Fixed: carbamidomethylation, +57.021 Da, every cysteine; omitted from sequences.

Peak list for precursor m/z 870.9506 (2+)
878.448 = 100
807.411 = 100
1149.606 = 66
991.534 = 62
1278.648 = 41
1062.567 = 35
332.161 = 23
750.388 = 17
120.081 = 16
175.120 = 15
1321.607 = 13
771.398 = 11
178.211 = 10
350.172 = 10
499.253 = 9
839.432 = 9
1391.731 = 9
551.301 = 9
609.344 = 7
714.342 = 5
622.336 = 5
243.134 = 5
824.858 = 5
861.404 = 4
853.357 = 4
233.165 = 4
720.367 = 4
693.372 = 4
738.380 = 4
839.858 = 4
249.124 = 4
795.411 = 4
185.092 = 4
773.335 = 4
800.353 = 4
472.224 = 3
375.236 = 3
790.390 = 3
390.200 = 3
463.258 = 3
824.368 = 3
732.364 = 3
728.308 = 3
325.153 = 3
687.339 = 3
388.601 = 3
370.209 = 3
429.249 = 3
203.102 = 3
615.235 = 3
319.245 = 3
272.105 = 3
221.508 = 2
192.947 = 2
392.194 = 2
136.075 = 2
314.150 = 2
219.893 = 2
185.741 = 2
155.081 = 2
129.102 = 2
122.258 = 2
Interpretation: TTFLESALAGGAAGAFTR
Assignment confidence: high
Lower-ranked matches: none
Modifications: none
Formula: C77H121N21O25
Theoretical neutral mass: 1739.8842 Da
Bonds covered: 13 of 17
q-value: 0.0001
Source protein: Mitochondrial thiamine pyrophosphate carrier-like (LOC113497464, A0A7E5VX11)
Residues: 11-28
Taxon: Trichoplusia ni
Order taken from the database: G14-T17
Annotated peaks:
878.448 → y10
807.411 → y9
1149.606 → y13
991.534 → y11
1278.648 → y14
1062.567 → y12
332.161 → b3-18
750.388 → y8
120.081 → immonium F
175.120 → y1
350.172 → b3
1391.731 → y15
551.301 → y5
622.336 → y6
243.134 → internal LE
693.372 → y7
249.124 → internal TF
185.092 → b2-18
790.390 → y9-17
463.258 → b4
732.364 → b7-18
203.102 → b2

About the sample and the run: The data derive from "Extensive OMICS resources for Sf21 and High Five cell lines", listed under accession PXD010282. Species in the dataset: Spodoptera frugiperda and Trichoplusia ni. Experimental condition: strain: High Five; material: cells; extract: tryptic peptides, high pH reversed-phase prefractionated; method: MaxQuant Andromeda peak list, HCD FTMS. Digestion of the proteins employed trypsin. Fragments with a clear isotope pattern were recalculated as singly charged ions.